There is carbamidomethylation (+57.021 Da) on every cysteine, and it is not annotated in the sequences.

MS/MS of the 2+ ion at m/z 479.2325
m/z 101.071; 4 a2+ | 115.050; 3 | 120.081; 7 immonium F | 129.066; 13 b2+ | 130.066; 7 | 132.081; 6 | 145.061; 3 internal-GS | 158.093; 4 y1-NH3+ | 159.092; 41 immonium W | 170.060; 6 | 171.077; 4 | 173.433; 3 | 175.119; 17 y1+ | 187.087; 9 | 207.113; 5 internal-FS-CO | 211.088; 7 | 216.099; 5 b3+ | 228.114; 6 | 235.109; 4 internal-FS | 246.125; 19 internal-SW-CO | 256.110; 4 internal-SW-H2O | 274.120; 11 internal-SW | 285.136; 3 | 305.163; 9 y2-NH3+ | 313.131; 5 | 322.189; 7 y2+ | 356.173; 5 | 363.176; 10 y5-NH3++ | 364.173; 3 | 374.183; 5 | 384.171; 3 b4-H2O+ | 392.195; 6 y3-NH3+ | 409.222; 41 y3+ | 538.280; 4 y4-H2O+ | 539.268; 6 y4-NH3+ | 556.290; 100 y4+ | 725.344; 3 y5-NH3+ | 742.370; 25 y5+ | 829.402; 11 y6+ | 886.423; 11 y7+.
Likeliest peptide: AGSWFSFR (confident)
Modifications: none
Formula: C46H60N12O11
Share of listed intensity explained: 84%
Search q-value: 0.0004
Taxon: Fusobacterium nucleatum

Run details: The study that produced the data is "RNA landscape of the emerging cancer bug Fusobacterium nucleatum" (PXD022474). Sampled organism(s): Fusobacterium nucleatum subsp. nucleatum ATCC 23726. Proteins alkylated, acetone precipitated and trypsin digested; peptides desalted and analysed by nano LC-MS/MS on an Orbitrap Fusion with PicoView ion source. Recorded for this sample: strain: ATCC 23726. Enzymatic digestion was performed using trypsin. Measured on Orbitrap Fusion (HCD).